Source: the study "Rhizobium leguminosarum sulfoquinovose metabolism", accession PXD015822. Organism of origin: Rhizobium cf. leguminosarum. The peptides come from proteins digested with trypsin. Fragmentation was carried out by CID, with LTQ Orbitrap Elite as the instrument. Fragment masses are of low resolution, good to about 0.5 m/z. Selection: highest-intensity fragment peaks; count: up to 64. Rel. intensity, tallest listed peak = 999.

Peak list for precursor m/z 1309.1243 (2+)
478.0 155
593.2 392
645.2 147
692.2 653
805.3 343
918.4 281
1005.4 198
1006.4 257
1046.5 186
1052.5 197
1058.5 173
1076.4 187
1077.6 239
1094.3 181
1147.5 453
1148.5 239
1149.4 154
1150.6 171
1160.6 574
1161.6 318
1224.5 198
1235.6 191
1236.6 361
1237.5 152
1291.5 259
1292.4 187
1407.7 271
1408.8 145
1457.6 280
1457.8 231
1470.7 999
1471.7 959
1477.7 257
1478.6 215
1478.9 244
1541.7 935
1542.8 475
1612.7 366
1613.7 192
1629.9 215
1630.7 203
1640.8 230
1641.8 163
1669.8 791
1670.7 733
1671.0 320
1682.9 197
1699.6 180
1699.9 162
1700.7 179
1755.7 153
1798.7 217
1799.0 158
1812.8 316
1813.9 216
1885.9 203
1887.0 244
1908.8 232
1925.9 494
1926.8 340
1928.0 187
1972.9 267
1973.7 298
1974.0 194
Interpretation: AVFQQASSEGAAYFNQLIVDDESK, probability 0.99
Molecular formula: C115H173N29O41
Mass error: -0.1 ppm
Share of listed intensity explained: 66%
Bonds covered: 14 of 23
Measured neutral mass: 2616.234 Da
Peak assignments: 593.2 is y5+, 645.2 is b6+, 692.2 is y6+, 805.3 is y7+, 918.4 is y8+, 1005.4 is b10+, 1046.5 is y9+, 1058.5 is b11-H2O+, 1076.4 is b11+, 1077.6 is y20-H2O++, 1147.5 is b12+, 1148.5 is b12+ iso1, 1150.6 is y21++, 1160.6 is y10+, 1161.6 is y10+ iso1, 1457.6 is b14+, 1470.7 is y12+, 1471.7 is y12+ iso1, 1541.7 is y13+, 1542.8 is y13+ iso1, 1612.7 is y14+, 1613.7 is y14+ iso1, 1669.8 is y15+, 1670.7 is y15+ iso1, 1798.7 is y16+, 1812.8 is b17+, 1813.9 is b17+ iso1, 1885.9 is y17+, 1887.0 is y17+ iso1, 1908.8 is b18-NH3+, 1925.9 is b18+, 1926.8 is b18+ iso1, 1972.9 is y18+